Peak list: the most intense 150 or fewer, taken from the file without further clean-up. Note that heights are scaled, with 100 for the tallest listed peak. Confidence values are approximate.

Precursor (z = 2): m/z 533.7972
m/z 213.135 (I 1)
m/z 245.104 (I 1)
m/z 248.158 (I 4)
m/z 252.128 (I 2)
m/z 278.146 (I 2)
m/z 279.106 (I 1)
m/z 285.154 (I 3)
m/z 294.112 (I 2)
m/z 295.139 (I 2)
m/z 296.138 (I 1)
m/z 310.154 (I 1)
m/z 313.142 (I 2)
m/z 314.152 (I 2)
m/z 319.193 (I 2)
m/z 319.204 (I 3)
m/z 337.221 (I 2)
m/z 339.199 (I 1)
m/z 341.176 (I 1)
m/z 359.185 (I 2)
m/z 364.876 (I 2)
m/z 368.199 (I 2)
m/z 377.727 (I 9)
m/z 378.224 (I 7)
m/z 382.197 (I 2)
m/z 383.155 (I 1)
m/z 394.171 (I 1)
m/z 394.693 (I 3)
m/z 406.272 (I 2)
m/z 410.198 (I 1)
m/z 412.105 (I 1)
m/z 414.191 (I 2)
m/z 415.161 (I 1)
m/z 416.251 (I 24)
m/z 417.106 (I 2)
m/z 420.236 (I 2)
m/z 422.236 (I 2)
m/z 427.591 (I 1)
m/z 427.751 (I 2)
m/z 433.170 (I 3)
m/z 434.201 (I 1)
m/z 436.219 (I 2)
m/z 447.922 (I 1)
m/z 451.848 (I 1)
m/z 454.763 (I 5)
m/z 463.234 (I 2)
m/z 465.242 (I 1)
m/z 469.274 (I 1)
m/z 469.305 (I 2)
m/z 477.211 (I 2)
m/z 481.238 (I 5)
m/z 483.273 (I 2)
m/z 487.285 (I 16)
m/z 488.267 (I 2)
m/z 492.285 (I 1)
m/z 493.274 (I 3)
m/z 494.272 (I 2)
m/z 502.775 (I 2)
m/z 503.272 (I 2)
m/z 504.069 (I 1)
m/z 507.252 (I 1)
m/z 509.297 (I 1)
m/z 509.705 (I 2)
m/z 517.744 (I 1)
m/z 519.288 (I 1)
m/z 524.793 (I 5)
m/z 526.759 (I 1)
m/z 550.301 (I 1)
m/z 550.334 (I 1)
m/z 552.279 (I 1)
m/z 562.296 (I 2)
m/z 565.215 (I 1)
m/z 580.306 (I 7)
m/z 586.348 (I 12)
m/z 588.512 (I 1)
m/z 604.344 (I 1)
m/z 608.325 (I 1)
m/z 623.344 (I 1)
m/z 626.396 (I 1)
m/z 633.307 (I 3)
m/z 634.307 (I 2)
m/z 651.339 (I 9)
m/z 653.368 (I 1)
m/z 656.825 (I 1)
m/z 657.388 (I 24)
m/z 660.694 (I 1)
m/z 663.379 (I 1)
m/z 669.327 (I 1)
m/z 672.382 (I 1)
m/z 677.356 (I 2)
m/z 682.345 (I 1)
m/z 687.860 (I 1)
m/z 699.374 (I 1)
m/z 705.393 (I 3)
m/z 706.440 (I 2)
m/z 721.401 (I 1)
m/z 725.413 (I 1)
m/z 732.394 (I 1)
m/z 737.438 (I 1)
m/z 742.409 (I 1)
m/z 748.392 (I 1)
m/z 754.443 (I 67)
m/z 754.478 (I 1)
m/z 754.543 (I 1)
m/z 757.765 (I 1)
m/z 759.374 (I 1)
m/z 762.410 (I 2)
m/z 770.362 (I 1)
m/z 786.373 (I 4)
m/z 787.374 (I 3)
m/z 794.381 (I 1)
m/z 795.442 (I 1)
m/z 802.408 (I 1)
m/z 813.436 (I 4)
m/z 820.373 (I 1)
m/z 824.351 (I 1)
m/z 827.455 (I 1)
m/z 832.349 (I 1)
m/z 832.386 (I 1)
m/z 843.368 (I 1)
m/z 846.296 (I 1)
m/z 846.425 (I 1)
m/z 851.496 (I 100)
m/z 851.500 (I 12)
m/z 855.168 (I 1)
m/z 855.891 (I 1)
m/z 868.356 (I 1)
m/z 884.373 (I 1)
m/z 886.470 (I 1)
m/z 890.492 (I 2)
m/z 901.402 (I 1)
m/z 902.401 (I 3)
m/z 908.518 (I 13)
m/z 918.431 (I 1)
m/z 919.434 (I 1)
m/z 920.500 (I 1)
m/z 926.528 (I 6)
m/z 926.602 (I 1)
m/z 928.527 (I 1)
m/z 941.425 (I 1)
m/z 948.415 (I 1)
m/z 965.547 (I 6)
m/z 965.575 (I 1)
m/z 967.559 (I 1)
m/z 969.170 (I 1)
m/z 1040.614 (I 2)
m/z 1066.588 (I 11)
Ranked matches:
* TGGPPAVAPATK	99%
Mods: none
Monoisotopic mass: 1065.5819 Da
Intensity explained: 47%
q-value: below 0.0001
Protein match: histidine kinase (CCNA_03675, A0A0H3CCT3)
Protein positions: 415-426
Taxon: Caulobacter vibrioides
Precursor neutral mass: 1065.580 Da
Termini: one end was not made by the enzyme
Annotation: y2 248.16 | y3 319.19 | y4 416.25 | y5 487.29 | y6 586.35 | y7 657.39 | y8 754.44 | y8 2+ 377.73 | y9 851.50 | y10 908.52 | y10 2+ 454.76 | y11 965.55 | y11 2+ 483.27 | b5 410.20 | b6 481.24 | b7 580.31 | b8 651.34 | b9 748.39 | y5-H2O 469.27 | y10-H2O 890.49 | b4-H2O 295.14 | b6-H2O 463.23 | b7-H2O 562.30 | a8 623.34 | p-H2O 2+ 524.79 | p 1066.59 | PAVA internal 339.20

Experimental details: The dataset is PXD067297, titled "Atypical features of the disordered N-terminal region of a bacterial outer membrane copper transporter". The biological material was derived from Caulobacter vibrioides NA1000. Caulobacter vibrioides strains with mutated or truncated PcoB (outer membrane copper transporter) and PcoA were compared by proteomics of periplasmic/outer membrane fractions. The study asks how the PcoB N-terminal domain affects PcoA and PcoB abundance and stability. Proteolytic enzyme: trypsin. Analysis was carried out on timsTOF Pro.